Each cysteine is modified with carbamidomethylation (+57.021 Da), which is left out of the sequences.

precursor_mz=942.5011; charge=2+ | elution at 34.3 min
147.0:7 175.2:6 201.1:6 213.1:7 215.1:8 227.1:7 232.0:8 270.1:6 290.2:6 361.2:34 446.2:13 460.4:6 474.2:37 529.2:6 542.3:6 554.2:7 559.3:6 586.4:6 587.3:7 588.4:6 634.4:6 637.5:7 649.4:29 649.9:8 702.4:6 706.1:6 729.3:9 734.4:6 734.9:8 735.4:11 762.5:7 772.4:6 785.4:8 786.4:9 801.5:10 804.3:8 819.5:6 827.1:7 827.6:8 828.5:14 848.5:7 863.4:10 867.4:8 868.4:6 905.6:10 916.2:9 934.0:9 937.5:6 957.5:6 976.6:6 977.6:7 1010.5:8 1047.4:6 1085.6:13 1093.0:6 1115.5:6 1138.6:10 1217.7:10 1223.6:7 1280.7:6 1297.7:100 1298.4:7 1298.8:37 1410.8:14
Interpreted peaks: 175.2 is y(1) | 586.4 is y(5) | 828.5 is y(7) | 957.5 is y(8) | 1085.6 is y(9) | 1297.7 is y(11) | 649.4 is y(11)++ | 1410.8 is y(12) | 706.1 is y(12)++ | 762.5 is y(13)++ | 827.1 is y(14)++ | 232.0 is b(2) | 361.2 is b(3) | 474.2 is b(4) | 587.3 is b(5) | 270.1 is y(2)-H2O | 215.1 is b(2)-NH3 | 446.2 is a(4) | 559.3 is a(5)
Peptide: ACEILPDKEIENAIIR, probability 99%
Formula: C81H138N22O27S
Mass error: +2.9 ppm
Explained intensity: 48%
Cleavages seen: 9 of 15
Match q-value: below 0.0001
Stretches of unproven order: A1-C2, P6-D7, I10-E11, N12-I15

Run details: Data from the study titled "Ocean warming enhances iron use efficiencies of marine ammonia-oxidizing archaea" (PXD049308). Sample origin: Nitrosopumilus maritimus SCM1. The sample: strain: SCM1; material: whole cells; medium: trace metal clean medium with 1 mM ammonia. Enzymatic digestion was performed using trypsin. Measured on Orbitrap Fusion. Fragment tolerance: 0.5 m/z.